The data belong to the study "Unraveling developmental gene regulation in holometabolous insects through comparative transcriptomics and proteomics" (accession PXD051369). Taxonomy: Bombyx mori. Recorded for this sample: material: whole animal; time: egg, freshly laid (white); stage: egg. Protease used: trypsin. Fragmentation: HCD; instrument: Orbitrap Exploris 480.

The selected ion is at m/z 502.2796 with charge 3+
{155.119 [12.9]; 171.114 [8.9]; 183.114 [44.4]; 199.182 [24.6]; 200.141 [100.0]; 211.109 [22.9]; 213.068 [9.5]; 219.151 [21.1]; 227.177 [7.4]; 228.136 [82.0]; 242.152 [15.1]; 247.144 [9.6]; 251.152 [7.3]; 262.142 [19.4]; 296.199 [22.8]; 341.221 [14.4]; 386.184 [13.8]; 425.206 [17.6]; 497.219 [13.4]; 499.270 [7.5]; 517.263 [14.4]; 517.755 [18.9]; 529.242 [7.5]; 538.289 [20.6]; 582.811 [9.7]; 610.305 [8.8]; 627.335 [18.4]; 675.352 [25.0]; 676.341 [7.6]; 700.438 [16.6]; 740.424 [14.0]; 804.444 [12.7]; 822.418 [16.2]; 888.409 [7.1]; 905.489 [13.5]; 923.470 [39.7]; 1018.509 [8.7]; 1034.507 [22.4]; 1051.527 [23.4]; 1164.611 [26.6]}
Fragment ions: {"y2": 262.142, "y3": 425.206, "y4": 538.289, "y5": 675.352, "y6": 822.418, "y7": 923.470, "y8": 1051.527, "y9": 1164.611, "y9 2+": 582.811, "b2": 228.136, "b3": 341.221, "y8-NH3": 1034.507, "y8-H2O 2+": 517.263, "y8-NH3 2+": 517.755, "b2-NH3": 211.109, "a2": 200.141, "int(IL-CO)": 199.182, "int(IL)": 227.177, "int(LQ)": 242.152, "int(HL)": 251.152, "int(TFH)": 386.184, "int(TFHL)": 499.270, "int(HLYD)": 529.242}
Putative peptide: INILQTFHLYDK
How sure: 99%
Other possibilities: -
Modified residues: none
Calculated mass: 1503.8086 Da
Protein: Endoplasmic reticulum resident protein 29 (A0A8R1WIC2)
Position in protein: 233-244
Precursor neutral mass: 1503.817 Da